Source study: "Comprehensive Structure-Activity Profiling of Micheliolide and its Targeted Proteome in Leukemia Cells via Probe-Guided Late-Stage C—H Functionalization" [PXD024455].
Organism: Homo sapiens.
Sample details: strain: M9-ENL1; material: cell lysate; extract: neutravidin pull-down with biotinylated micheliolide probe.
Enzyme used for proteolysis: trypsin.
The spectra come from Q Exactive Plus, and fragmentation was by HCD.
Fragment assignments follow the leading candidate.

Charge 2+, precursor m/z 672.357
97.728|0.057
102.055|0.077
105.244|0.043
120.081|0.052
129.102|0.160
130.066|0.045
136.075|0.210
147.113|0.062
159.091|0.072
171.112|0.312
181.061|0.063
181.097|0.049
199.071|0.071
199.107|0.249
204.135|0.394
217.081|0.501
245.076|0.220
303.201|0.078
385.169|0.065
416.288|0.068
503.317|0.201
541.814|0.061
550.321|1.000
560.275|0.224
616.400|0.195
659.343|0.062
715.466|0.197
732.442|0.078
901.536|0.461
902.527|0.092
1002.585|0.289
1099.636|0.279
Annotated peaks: y1 147.11, y2 204.14, y3 303.20, y4 416.29, y5 503.32, y6 616.40, y7 715.47, y9 901.54, y10 1002.59, y11 1099.64, y11^2 550.32, b2 245.08, y1-18 129.10, y11-17^2 541.81, a2 217.08, int PT-28 171.11, int PT-18 181.10, int PT 199.11, int EPTG 385.17, immonium E 102.06
Best candidate: DEPTGEVLSLVGK
Confidence in the match: confident, 99%
Next best: none
Chemical formula: C58H98N14O22
Calculated mass: 1342.6980 Da
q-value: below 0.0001
Observed mass: 1342.699 Da